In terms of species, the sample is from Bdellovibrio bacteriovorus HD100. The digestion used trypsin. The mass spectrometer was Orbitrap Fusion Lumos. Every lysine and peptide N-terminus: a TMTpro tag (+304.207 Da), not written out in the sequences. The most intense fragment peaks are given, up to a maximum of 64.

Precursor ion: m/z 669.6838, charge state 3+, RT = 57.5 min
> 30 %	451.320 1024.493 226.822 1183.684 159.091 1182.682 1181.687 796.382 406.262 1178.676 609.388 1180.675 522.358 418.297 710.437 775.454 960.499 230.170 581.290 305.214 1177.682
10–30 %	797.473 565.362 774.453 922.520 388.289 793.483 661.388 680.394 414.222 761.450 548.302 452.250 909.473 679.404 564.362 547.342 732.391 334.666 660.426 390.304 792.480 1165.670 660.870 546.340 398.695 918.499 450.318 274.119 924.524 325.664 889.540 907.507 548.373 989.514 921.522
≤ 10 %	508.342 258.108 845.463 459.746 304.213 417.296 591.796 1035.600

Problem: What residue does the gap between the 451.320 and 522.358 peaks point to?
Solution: Here the gap is 71.038, a match for alanine (A) with its residue mass of 71.037.

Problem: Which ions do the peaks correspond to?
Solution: 451.320 -> y_1 | 522.358 -> y_2 | 609.388 -> y_3 | 710.437 -> y_4 | 797.473 -> y_5 | 452.250 -> b_1 | 581.290 -> b_2 | 796.382 -> b_4 | 909.473 -> b_5 | 1024.493 -> b_6 | 845.463 -> b_5-CH4SO | 960.499 -> b_6-CH4SO | 159.091 -> Imm-W | 305.214 -> whole tag

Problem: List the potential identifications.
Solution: M(+15.99)ESQIDWSTSAK
Conf.: 0.99